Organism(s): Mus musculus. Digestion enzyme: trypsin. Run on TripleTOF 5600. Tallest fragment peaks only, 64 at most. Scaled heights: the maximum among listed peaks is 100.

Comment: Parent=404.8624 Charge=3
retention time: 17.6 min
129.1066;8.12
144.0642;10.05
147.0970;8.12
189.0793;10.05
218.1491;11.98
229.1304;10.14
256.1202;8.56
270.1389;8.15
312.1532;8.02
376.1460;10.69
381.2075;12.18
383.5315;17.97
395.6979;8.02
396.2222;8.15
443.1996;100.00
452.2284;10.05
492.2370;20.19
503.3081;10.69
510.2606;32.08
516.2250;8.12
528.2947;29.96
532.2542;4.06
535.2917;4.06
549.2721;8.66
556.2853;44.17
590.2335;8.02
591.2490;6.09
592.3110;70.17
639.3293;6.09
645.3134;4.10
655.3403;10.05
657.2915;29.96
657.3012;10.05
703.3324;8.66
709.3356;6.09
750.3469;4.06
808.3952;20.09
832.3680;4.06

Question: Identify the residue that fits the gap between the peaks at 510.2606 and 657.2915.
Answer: The difference is 147.0309, which corresponds to methionine (M) with oxidation, residue mass 147.0354.

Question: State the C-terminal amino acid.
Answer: K, that is, lysine.

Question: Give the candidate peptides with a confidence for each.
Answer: {"GRNDLM(ox)EYAK": "very strong"}

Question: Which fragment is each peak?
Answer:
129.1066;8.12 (unknown)
144.0642;10.05 (unknown)
147.0970;8.12 (unknown)
189.0793;10.05 (unknown)
218.1491;11.98 (y_2)
229.1304;10.14 (unknown)
256.1202;8.56 (unknown)
270.1389;8.15 (unknown)
312.1532;8.02 (unknown)
376.1460;10.69 (unknown)
381.2075;12.18 (y_3)
383.5315;17.97 (precursor-CH4SO 3+)
395.6979;8.02 (unknown)
396.2222;8.15 (unknown)
443.1996;100.00 (b_4)
452.2284;10.05 (unknown)
492.2370;20.19 (y_4-H2O)
503.3081;10.69 (unknown)
510.2606;32.08 (y_4)
516.2250;8.12 (unknown)
528.2947;29.96 (unknown)
532.2542;4.06 (unknown)
535.2917;4.06 (unknown)
549.2721;8.66 (unknown)
556.2853;44.17 (b_5)
590.2335;8.02 (unknown)
591.2490;6.09 (unknown)
592.3110;70.17 (unknown)
639.3293;6.09 (unknown)
645.3134;4.10 (unknown)
655.3403;10.05 (unknown)
657.2915;29.96 (y_5)
657.3012;10.05 (unknown)
703.3324;8.66 (b_6)
709.3356;6.09 (unknown)
750.3469;4.06 (unknown)
808.3952;20.09 (unknown)
832.3680;4.06 (b_7)

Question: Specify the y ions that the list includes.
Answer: y2, y3, y4 and y5.

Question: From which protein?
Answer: Argininosuccinate synthase (Ass1, P16460), residues 156 to 165.